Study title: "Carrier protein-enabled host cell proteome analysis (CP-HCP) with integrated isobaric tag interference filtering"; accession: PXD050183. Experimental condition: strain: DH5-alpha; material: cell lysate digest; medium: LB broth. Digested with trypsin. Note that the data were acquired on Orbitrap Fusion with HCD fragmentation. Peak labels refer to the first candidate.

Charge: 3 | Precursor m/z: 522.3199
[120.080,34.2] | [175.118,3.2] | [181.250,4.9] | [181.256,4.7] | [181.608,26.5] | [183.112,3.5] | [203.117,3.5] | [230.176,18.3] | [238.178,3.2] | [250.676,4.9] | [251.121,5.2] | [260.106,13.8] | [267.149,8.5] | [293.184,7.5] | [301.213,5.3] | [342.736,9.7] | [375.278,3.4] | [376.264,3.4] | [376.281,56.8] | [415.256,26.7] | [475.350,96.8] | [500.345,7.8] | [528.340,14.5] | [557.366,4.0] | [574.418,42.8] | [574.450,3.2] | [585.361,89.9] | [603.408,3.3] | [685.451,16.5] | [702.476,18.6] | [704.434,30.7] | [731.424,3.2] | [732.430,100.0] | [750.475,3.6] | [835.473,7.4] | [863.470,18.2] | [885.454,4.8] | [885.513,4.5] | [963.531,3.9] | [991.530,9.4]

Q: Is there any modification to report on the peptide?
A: Yes, it carries a TMT 6/10/11-plex tag on the N-terminus and a TMT 6/10/11-plex tag on K10.

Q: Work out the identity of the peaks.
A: 376.281 -> y1 +K[TMT6plex]; 475.350 -> y2 +V; 238.178 -> y2²⁺; 574.418 -> y3 +V; 702.476 -> y4 +Q; 301.213 -> b1 +[TMT6plex]-A; 415.256 -> b2 +N; 528.340 -> b3 +I; 585.361 -> b4 +G; 732.430 -> b5 +F; 863.470 -> b6 +M; 991.530 -> b7 +Q; 685.451 -> y4-NH3; 500.345 -> a3; 557.366 -> a4; 704.434 -> a5; 835.473 -> a6; 963.531 -> a7; 120.080 -> imm F

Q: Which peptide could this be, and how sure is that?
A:
  [TMT6plex]-ANIGFMQVVK[TMT6plex]	99%

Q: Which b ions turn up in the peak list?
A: b1, b2, b3, b4, b5, b6 and b7.